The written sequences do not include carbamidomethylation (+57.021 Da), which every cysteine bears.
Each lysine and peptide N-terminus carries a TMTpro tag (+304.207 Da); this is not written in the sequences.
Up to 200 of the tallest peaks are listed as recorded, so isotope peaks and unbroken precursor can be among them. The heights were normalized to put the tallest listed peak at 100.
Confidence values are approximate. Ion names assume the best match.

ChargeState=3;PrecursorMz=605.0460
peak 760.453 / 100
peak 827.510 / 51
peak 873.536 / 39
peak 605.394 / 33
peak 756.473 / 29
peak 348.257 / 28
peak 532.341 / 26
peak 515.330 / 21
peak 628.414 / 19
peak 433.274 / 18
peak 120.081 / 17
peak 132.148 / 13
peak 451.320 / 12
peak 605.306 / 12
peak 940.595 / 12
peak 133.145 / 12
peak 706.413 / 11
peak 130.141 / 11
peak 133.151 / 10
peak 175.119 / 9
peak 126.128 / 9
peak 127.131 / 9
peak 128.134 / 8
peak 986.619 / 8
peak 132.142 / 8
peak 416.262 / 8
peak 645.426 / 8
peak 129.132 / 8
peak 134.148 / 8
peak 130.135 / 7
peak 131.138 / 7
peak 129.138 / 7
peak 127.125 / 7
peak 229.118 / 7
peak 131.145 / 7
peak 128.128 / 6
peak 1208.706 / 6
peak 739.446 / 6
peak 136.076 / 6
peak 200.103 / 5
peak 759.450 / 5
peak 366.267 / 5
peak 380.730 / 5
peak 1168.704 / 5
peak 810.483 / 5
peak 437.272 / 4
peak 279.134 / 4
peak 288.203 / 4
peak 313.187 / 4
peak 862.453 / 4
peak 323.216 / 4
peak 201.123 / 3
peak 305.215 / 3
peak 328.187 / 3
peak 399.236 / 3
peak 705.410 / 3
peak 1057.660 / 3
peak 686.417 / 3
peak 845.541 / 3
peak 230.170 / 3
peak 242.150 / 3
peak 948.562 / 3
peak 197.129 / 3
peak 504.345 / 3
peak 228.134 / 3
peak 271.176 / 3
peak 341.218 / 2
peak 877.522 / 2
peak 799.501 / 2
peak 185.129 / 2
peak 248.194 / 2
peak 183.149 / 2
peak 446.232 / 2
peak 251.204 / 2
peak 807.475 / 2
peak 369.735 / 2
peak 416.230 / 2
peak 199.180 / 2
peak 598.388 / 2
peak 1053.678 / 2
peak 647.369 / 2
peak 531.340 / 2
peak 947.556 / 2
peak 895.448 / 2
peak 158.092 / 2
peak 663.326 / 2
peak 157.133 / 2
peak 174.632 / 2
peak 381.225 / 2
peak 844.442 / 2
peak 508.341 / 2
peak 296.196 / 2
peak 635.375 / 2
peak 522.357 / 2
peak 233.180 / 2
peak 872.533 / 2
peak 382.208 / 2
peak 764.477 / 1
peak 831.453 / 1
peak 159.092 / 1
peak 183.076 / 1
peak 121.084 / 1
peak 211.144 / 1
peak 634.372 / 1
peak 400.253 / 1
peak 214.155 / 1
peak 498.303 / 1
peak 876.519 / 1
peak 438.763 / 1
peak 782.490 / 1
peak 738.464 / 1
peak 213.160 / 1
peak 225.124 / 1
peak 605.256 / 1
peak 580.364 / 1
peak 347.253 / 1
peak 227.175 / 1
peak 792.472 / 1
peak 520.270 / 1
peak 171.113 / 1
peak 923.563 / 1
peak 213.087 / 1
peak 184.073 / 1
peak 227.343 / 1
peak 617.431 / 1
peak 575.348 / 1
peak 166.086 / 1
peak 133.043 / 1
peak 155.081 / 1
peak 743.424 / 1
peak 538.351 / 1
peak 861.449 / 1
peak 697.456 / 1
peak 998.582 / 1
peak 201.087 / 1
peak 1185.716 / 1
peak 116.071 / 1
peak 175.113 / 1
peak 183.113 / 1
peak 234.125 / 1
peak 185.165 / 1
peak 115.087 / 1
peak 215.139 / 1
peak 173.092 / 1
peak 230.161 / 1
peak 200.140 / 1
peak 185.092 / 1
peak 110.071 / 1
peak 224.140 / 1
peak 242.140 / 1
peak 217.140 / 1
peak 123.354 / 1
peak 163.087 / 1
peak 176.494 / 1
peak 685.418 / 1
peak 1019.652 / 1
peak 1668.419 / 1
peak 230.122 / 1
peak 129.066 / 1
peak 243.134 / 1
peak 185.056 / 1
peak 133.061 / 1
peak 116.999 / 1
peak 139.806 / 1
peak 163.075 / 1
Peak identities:
- 175.12: y(1) +R
- 288.20: y(2) +L
- 416.26: y(3) +Q
- 515.33: y(4) +V
- 628.41: y(5) +L
- 756.47: y(6) +Q
- 827.51: y(7) +A
- 940.60: y(8) +L
- 1053.68: y(9) +L
- 1168.70: y(10) +D
- 433.27: b(1) +Q
- 532.34: b(2) +V
- 645.43: b(3) +L
- 760.45: b(4) +D
- 873.54: b(5) +L
- 986.62: b(6) +L
- 1057.66: b(7) +A
- 1185.72: b(8) +Q
- 158.09: y(1)-NH3
- 271.18: y(2)-NH3
- 399.24: y(3)-NH3
- 498.30: y(4)-NH3
- 739.45: y(6)-NH3
- 810.48: y(7)-NH3
- 923.56: y(8)-NH3
- 743.42: b(4)-NH3
- 504.35: a(2)
- 617.43: a(3)
- 845.54: a(5)
- 157.13: LA-CO internal
- 185.13: LA internal
- 185.17: VL-CO internal
- 199.18: LL-CO internal
- 200.10: AQ internal
- 200.14: VQ-CO internal
- 201.12: LD-CO internal
- 213.16: VL internal
- 214.16: QL-CO internal
- 227.18: LL internal
- 228.13: VQ internal
- 229.12: LD internal
- 242.15: QL internal
- 313.19: LAQ internal
- 328.19: VLD internal
- 341.22: QLV internal
- 305.22: intact tag
- 126.13: reporter
- 127.13: reporter
- 127.13: reporter
- 128.13: reporter
- 128.13: reporter
- 129.13: reporter
- 129.14: reporter
- 130.14: reporter
- 130.14: reporter
- 131.14: reporter
- 131.15: reporter
- 132.14: reporter
- 132.15: reporter
- 133.15: reporter
- 133.15: reporter
- 134.15: reporter
- 230.12: LD internal isotope
Putative peptide: QVLDLLAQLVQLR
ID confidence: 0.99
Modifications: only the fixed ones
Formula: C76[13C]7H146N20[15N]2O22
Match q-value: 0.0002
Species: Rattus norvegicus
Neutral mass: 1812.116 Da
Residues whose order the peaks leave open: none

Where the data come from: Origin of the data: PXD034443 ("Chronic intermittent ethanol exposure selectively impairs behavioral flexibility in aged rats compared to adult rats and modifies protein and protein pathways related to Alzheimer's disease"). Species: Rattus norvegicus. Experimental condition: material: hippocampus; time: young adult (8 weeks old at start); tmt mix: ethanol gavage and water gavage rats; fraction: 13. Proteins were subjected to digestion with trypsin. The mass spectrometer used for acquisition was Q Exactive HF.